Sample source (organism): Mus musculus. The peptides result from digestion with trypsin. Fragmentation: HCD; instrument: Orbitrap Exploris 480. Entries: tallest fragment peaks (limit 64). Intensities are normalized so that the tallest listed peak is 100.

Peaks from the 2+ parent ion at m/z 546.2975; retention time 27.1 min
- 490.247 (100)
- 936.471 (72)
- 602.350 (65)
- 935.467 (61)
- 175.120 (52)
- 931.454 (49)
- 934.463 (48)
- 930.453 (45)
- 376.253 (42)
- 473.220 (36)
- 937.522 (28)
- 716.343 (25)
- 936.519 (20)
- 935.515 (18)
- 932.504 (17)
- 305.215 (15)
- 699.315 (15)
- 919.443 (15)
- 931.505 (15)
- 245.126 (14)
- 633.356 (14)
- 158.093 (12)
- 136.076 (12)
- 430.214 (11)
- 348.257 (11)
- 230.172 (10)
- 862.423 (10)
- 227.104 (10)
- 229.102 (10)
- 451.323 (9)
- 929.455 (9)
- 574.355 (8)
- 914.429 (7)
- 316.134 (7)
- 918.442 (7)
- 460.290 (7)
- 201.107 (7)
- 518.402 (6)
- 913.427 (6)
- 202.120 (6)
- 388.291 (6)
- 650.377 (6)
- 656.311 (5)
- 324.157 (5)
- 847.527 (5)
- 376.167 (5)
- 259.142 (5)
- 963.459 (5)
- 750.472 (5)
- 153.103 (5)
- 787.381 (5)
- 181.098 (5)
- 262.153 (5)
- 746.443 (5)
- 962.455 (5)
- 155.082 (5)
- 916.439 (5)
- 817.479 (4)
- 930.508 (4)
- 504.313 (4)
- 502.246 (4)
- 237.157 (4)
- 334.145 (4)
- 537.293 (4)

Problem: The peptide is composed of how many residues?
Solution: Peptide length = 7 residues.

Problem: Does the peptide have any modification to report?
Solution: Yes, a TMTpro tag on the N-terminus.

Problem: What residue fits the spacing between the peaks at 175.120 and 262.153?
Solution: The gap amounts to 87.033; the matching residue is serine (S) at residue mass 87.032.

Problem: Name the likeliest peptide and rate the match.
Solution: (tmtpro)-APEPMSR
Confidence: 90%

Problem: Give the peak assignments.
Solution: [(158.093, "y1-NH3"), (175.120, "y1"), (245.126, "y2-NH3"), (262.153, "y2"), (305.215, "whole tag"), (316.134, "int. PMS"), (324.157, "int. PEP"), (348.257, "a1"), (376.167, "y3-NH3"), (376.253, "b1"), (473.220, "y4-NH3"), (490.247, "y4"), (537.293, "parent-H2O 2+"), (574.355, "a3"), (602.350, "b3"), (699.315, "y6-NH3"), (716.343, "y6")]
Likely also present: (tmtpro)-AQELATR, 2+, precursor 546.82. Ions: y4 460.290, b2 504.313, b3 633.356, b4 746.443, b5 817.479